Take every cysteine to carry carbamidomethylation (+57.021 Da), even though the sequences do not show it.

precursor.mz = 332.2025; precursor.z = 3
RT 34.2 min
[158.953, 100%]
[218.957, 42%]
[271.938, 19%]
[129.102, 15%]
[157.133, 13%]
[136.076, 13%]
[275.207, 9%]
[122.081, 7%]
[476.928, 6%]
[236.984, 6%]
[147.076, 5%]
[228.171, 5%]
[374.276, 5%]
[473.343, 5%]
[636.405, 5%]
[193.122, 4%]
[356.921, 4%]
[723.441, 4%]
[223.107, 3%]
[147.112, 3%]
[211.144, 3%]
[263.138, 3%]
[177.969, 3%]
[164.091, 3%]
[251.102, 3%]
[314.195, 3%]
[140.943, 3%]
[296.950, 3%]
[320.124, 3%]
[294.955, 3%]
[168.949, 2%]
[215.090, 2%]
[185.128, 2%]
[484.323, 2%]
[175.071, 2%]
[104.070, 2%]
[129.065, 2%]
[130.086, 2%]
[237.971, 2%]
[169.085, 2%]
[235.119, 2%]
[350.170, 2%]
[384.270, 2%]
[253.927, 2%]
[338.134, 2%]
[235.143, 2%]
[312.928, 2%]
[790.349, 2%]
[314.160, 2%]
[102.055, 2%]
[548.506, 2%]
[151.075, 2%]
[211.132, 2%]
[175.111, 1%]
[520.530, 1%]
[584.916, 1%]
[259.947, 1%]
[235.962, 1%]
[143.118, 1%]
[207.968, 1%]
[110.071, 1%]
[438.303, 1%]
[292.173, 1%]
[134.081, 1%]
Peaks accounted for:
m/z 129.102: y1-H2O+
m/z 130.086: y1-NH3+
m/z 136.076: Y immonium
m/z 147.112: y1+
m/z 157.133: a2+
m/z 185.128: b2+
m/z 275.207: y2+
m/z 374.276: y3+
m/z 473.343: y4+
m/z 636.405: y5+
m/z 723.441: y6+
Match: ALSSYVVKK
How sure: 99%
Chemical formula: C46H79N11O13
Theoretical neutral mass: 993.5859 Da
Error: -0.2 ppm
Intensity explained: 21%
Protein match: E3 ubiquitin-protein ligase HERC2 (HERC2, O95714)
Protein positions: 3041-3049
Taxon: Homo sapiens
Measured neutral mass: 993.586 Da
Stretches of unproven order: A1-L2

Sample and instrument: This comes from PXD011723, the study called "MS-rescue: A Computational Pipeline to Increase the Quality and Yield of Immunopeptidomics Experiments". Taxonomy: Homo sapiens. Detergent lysis, W6/32 anti-HLA class I immunoprecipitation, acid elution, reversed-phase prefractionation pooled into two fractions (odd/even), nano-UPLC-MS/MS on Orbitrap Fusion Lumos, unspecific cleavage, label-free. Experimental condition: strain: Jurkat; material: cells; health: T-cell acute lymphoblastic leukemia; treatment: lysis with sodium deoxycholate; dose: 0.25% (w/v); extract: HLA class I immunoprecipitation (W6/32); fraction: pooled even fractions. The peptides were not produced by a protease digestion step. The instrument in this experiment was Orbitrap Fusion Lumos.